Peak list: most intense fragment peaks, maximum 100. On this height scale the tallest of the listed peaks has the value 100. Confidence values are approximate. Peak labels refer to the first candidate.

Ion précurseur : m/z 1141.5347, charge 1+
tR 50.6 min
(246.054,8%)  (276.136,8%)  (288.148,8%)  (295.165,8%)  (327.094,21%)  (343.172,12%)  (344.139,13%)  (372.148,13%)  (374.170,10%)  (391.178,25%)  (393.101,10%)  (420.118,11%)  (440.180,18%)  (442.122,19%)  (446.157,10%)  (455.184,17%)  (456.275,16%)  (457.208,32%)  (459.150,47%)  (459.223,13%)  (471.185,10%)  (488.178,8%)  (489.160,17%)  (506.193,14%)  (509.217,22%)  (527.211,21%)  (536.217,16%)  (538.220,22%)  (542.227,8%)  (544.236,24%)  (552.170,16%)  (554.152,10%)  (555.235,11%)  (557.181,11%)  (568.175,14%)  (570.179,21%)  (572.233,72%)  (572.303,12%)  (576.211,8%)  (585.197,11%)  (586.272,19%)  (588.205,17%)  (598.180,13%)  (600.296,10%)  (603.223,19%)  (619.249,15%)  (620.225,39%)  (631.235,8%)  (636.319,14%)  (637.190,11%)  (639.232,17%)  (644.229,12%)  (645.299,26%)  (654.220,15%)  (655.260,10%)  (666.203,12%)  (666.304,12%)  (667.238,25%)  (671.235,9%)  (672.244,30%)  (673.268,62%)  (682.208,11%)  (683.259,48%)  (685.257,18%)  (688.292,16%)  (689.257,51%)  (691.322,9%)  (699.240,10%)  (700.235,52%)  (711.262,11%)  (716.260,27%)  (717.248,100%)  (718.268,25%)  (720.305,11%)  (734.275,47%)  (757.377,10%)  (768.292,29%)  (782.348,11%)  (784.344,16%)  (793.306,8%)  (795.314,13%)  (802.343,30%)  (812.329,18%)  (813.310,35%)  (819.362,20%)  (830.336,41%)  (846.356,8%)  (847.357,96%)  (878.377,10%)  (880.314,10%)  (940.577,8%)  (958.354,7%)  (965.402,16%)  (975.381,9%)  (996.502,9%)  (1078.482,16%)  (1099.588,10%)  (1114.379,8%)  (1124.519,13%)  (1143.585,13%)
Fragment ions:
y2+: 295.165
y5+: 636.319
b2+: 276.136
b4+: 506.193
b5+: 620.225
b6+: 734.275
b7+: 847.357
b4-H2O+: 488.178
b4-NH3+: 489.160
b5-NH3+: 603.223
b6-H2O+: 716.260
b6-NH3+: 717.248
b7-NH3+: 830.336
a7+: 819.362
precursor-NH3+: 1124.519
internal DNNL: 457.208
internal DDNN: 459.150
Sequence: FQDDNNLYL (confident, 99%)
Theoretical neutral mass: 1140.5088 Da
Share of listed intensity explained: 28%
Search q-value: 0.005
From protein: Serine/threonine-protein kinase MRCK alpha (CDC42BPA, Q5VT25)
Residues: 144-152
Species: Homo sapiens
Order taken from the database: F1-Q2, Y8-L9

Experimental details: Organism(s): Homo sapiens. Conditions of this sample: material: pancreatic islets; clinical group: non-diabetic donor; treatment: none (untreated); extract: HLA class I-bound peptides (W6/32 immunoprecipitation). Digestion protocol: none (no protease). The measurements were made on timsTOF SCP.